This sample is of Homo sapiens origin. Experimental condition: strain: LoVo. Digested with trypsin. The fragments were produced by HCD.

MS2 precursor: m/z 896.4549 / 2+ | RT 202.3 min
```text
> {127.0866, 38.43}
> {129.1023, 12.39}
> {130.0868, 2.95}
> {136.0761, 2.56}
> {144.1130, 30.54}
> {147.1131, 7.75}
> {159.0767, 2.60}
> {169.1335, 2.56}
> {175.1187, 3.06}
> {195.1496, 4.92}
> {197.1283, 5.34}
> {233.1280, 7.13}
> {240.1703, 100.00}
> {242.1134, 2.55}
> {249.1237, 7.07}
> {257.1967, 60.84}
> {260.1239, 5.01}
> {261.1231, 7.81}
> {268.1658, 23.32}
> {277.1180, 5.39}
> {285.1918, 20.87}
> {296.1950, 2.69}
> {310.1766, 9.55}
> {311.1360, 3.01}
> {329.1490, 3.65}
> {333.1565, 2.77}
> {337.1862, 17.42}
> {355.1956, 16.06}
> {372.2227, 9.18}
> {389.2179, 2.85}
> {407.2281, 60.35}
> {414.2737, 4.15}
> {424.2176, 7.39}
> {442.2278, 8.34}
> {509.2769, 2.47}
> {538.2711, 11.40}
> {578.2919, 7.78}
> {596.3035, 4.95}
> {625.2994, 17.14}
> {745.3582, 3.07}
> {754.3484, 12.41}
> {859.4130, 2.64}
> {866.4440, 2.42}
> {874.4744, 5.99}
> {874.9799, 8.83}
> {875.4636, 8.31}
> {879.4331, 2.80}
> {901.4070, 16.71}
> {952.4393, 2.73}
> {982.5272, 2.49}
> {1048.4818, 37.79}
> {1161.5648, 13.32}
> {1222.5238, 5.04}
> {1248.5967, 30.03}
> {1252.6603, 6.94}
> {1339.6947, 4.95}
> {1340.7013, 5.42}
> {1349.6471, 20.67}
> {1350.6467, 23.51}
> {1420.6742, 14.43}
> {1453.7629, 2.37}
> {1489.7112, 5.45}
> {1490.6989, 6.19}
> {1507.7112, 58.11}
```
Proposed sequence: [Carbamyl]-KISATSIFFESMPYK
Confidence: 0.90
Alternative assignments: K[Carbamyl]ISATSIFFESMPYK (confidence 0.10)
The fragments leave the site open.
Chemical formula: C83H126N18O24S | Monoisotopic mass: 1790.8913 Da | Matched intensity: 68% | Source protein: Serine hydroxymethyltransferase, cytosolic (SHMT1, P34896) | Taxon: Homo sapiens | Observed mass: 1790.895 Da
Peak labels under the best match: 257.1967: a2+; 407.2281: y3+; 1507.7112: y13+; 1048.4818: y8+; 144.1130: a1+; 1248.5967: y10+; 1350.6467: y11+ iso1; 268.1658: b2-NH3+; 285.1918: b2+; 1349.6471: y11+; 625.2994: y5+; 901.4070: y7+; 355.1956: b3-NH3+; 1420.6742: y12+; 1161.5648: y9+; 754.3484: y6+; 129.1023: y1-H2O+; 538.2711: y4+; 310.1766: y2+; 372.2227: b3+; 261.1231: PY internal; 147.1131: y1+; 233.1280: PY-CO internal; 249.1237: FE-CO internal; 1490.6989: y13-NH3+; 874.4744: b8-NH3+; 1489.7112: y13-H2O+; 277.1180: FE internal; 260.1239: SAT internal; 745.3582: y13-H2O++; 130.0868: y1-NH3+; 389.2179: y3-H2O+; 159.0767: SA internal; 136.0761: imm. Y; 242.1134: SAT-H2O internal